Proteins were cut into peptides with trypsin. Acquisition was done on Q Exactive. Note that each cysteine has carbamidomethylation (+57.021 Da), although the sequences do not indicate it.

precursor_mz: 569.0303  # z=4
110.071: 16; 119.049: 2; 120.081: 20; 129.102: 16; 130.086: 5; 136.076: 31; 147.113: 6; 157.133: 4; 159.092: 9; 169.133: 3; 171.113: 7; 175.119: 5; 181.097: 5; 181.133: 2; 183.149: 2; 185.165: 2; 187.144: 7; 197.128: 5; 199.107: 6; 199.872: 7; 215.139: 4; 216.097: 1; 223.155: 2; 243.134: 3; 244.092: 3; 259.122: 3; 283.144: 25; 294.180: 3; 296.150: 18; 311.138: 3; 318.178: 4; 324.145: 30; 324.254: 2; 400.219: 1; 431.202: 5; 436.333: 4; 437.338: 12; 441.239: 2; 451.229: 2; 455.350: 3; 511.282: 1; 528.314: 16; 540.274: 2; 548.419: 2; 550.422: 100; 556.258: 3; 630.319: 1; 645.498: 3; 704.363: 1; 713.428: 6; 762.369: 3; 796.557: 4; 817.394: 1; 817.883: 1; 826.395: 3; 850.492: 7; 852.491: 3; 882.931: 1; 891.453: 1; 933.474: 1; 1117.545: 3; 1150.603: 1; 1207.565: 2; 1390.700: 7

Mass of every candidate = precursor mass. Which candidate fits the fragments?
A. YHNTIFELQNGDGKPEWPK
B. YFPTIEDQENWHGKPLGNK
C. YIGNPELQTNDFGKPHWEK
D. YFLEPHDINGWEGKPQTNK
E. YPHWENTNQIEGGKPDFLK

Answer: B
Tally of matched b and y ions: 1 for A, 11 for B, 2 for C, 2 for D and 1 for E.

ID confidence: 0.99
Fragment matches:
* 110.071 = H immonium
* 120.081 = F immonium
* 129.102 = y1-H2O
* 130.086 = y1-NH3
* 136.076 = Y immonium
* 147.113 = y1
* 159.092 = W immonium
* 283.144 = a2
* 311.138 = b2
* 318.178 = y3
* 511.282 = y5-NH3
* 528.314 = y5
* 556.258 = internal PTIED
* 704.363 = y12 2+
* 713.428 = y7
* 817.394 = y14-H2O 2+
* 817.883 = y14-NH3 2+
* 826.395 = y14 2+
* 850.492 = y8
* 882.931 = y15 2+
* 933.474 = y16 2+
* 1150.603 = y10
* 1390.700 = y12-NH3